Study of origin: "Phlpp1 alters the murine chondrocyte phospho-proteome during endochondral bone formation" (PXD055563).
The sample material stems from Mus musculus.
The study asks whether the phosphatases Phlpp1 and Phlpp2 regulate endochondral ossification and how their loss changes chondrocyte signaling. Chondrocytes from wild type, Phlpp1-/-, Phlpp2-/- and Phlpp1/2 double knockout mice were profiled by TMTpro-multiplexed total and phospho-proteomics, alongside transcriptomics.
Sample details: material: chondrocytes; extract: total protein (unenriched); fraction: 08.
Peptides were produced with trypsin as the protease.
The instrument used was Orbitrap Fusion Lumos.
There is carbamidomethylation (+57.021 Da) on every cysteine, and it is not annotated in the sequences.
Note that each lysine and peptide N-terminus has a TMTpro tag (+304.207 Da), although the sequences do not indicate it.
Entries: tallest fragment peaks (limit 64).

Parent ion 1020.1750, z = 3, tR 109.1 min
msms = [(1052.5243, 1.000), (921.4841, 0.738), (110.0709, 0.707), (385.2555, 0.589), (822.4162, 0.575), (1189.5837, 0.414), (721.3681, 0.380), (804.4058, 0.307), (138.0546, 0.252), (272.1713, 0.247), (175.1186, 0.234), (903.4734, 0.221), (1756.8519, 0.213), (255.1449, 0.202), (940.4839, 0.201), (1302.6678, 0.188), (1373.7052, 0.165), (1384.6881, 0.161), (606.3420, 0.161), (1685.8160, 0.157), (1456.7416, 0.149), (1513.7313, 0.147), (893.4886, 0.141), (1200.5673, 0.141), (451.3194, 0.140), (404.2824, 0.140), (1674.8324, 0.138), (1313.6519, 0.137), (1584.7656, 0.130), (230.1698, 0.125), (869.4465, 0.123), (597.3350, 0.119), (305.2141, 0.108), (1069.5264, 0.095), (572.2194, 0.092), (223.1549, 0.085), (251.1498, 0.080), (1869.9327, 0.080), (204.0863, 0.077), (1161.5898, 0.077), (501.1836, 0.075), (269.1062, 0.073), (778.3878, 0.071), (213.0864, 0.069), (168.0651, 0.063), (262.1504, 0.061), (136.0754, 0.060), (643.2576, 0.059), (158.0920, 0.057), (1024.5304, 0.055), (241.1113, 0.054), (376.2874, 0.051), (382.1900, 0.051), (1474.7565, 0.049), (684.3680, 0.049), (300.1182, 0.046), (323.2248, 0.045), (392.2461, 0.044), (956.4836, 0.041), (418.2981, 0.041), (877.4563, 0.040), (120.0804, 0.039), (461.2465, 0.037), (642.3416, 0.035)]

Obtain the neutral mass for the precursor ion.
3057.503 Da, from (m/z − 1.00728) × 3.

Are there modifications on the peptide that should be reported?
No modification to report.

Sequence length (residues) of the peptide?
The peptide is 26 residues long.

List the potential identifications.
{"VSDDTVMHLATAEALMEAGQSPDLPR": 0.99}

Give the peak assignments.
  1052.5243 b7
  921.4841 b6
  110.0709 H immonium
  385.2555 y3
  822.4162 b5
  1189.5837 b8
  721.3681 b4
  804.4058 b5-H2O
  272.1713 y2
  175.1186 y1
  903.4734 b6-H2O
  1756.8519 y17
  255.1449 y2-NH3
  940.4839 y9
  1302.6678 b9
  1373.7052 b10
  1384.6881 y13
  606.3420 b3
  1685.8160 y16
  1456.7416 b11-H2O
  1513.7313 y14
  893.4886 a6
  1200.5673 y11
  404.2824 b1
  1674.8324 b13
  1313.6519 y12
  1584.7656 y15
  869.4465 y8
  597.3350 y5
  305.2141 tag ion
  1069.5264 y10
  223.1549 int. HL-CO
  251.1498 int. HL
  1869.9327 y18
  1161.5898 a8
  269.1062 int. MH
  213.0864 int. PD
  158.0920 y1-NH3
  1024.5304 a7
  241.1113 int. MH-CO
  376.2874 a1
  382.1900 int. MHL
  1474.7565 b11
  684.3680 y6
  300.1182 int. SPD

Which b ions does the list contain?
b1, b3, b4, b5, b6, b7, b8, b9, b10, b11 and b13.